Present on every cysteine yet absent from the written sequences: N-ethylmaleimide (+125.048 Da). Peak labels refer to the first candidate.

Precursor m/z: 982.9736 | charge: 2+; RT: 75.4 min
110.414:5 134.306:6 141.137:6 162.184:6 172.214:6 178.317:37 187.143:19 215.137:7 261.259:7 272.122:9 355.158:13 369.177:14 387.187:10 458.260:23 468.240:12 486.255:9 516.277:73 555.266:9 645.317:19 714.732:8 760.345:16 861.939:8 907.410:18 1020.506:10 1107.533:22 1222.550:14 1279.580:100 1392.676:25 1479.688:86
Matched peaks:
m/z 516.277: y5
m/z 645.317: y6
m/z 760.345: y7
m/z 907.410: y8
m/z 1020.506: y9
m/z 1107.533: y10
m/z 1222.550: y11
m/z 1279.580: y12
m/z 1392.676: y13
m/z 1479.688: y14
m/z 215.137: b2
m/z 387.187: b4
m/z 486.255: b5
m/z 369.177: b4-H2O
m/z 468.240: b5-H2O
m/z 187.143: a2
m/z 458.260: a5
m/z 272.122: internal-DGV
First choice: TLDGVSIGN[+0.9840]SLFDEPGSQK [confident]
Formula: C84H133N21O33
Error: -2.5 ppm
Cleavages seen: 12 of 18
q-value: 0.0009
Order taken from the database: T1-L2, D3-G4, P15-K19

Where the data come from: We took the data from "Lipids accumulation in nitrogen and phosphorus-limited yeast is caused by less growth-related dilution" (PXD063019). The study covers Yarrowia lipolytica and Rhodotorula toruloides. Experimental condition: strain: IFO0880; material: cells; method: label-free data-dependent acquisition, Orbitrap Fusion Lumos. The proteins underwent trypsin digestion. The fragmentation method was HCD.